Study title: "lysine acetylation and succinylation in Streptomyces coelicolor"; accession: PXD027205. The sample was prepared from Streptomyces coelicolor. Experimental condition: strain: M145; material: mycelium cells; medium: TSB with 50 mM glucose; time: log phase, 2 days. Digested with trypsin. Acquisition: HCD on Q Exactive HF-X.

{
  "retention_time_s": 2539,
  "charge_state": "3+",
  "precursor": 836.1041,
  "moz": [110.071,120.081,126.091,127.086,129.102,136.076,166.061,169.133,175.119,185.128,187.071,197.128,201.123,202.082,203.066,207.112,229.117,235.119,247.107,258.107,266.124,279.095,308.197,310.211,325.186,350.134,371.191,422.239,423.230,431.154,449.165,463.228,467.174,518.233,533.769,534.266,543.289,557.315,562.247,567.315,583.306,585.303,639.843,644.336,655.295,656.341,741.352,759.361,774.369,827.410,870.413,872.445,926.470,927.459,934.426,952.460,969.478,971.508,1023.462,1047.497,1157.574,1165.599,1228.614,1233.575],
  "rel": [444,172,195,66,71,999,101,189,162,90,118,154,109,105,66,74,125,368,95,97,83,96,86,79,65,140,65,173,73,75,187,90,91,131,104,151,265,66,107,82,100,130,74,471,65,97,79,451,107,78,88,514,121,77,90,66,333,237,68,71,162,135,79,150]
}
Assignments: 175.119 -> y1 +R, 543.289 -> y5, 644.336 -> y6 +T, 759.361 -> y7 +D, 872.445 -> y8 +I, 971.508 -> y9 +V, 1157.574 -> y11 +GE, 1228.614 -> y12 +A, 229.117 -> b2 +DL, 870.413 -> b7, 969.478 -> b8 +V, 533.769 -> b9++ +P, 1165.599 -> b10 +V, 583.306 -> b10++, 639.843 -> b11++ +L, 741.352 -> y7-H2O, 952.460 -> b8-NH3, 201.123 -> a2, 169.133 -> internal VP-CO, 185.128 -> internal LA, 187.071 -> internal GE, 197.128 -> internal VP, 258.107 -> internal AGE, 310.211 -> internal PVL, 371.191 -> internal LAGE, 567.315 -> internal PVLAGE, 110.071 -> immonium H, 120.081 -> immonium F
Best candidate: DLFAK(carb)HDVPVLAGEVIDTPEAAR
Reliability: fairly confident, 85%
Mods: carbamylation on K5 | Share of listed intensity explained: 51% | Bond coverage: 13 of 22 | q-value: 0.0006 | Protein match: Succinate--CoA ligase [ADP-forming] subunit beta 1 (sucC1, Q9KY56) | Observed mass: 2505.290 Da | Stretches of unproven order: D1-L2, F3-D7, G13-E14, P19-A22